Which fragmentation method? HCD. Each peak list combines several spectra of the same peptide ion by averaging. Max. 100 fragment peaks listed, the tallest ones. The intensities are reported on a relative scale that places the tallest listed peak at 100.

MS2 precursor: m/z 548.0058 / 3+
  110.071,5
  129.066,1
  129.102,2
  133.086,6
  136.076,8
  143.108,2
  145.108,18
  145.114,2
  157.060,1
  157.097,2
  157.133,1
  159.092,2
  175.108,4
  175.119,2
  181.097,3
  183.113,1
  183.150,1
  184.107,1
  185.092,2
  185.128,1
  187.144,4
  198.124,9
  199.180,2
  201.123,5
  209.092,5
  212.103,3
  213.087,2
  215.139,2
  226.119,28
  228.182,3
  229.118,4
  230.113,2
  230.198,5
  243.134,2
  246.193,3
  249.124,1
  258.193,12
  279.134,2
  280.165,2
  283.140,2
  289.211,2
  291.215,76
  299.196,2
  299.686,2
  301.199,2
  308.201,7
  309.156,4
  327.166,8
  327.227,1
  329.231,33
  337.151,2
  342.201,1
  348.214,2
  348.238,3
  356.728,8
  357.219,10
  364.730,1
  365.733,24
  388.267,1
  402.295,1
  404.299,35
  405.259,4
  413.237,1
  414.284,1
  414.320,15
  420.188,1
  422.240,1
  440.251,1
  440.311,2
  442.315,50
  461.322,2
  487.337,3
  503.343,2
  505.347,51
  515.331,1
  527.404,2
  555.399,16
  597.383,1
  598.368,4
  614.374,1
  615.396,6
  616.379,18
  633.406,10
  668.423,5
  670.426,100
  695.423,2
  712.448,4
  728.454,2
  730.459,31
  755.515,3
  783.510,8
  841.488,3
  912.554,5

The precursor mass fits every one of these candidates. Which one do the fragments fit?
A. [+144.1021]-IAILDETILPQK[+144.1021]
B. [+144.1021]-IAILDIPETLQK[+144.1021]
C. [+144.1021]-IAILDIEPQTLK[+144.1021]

Answer: C ([+144.1021]-IAILDIEPQTLK[+144.1021]). Matched b and y ions by option: 6 for A, 8 for B and 13 for C.

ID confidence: 99%
Matched peaks:
- intact tag, 145.108
- AI-CO internal, 157.133
- AI internal, 185.128
- TL-CO internal, 187.144
- PQ-CO internal, 198.124
- LD-CO internal, 201.123
- QT-H2O internal, 212.103
- TL internal, 215.139
- PQ internal, 226.119
- LD internal, 229.118
- QT internal, 230.113
- a1, 230.198
- IE internal, 243.134
- b1, 258.193
- y1, 291.215
- y4-H2O²⁺, 308.201
- PQT-H2O internal, 309.156
- PQT internal, 327.166
- b2, 329.231
- ILD internal, 342.201
- y5-H2O²⁺, 356.728
- y5-NH3²⁺, 357.219
- y5²⁺, 365.733
- y2, 404.299
- AILD internal, 413.237
- a3, 414.320
- PQTL internal, 440.251
- b3, 442.315
- y3-H2O, 487.337
- y3, 505.347
- a4, 527.404
- b4, 555.399
- y4-H2O, 615.396
- y4-NH3, 616.379
- y4, 633.406
- b5, 670.426
- y5-H2O, 712.448
- y5, 730.459
- a6, 755.515
- b6, 783.510
- y6-H2O, 841.488
- b7, 912.554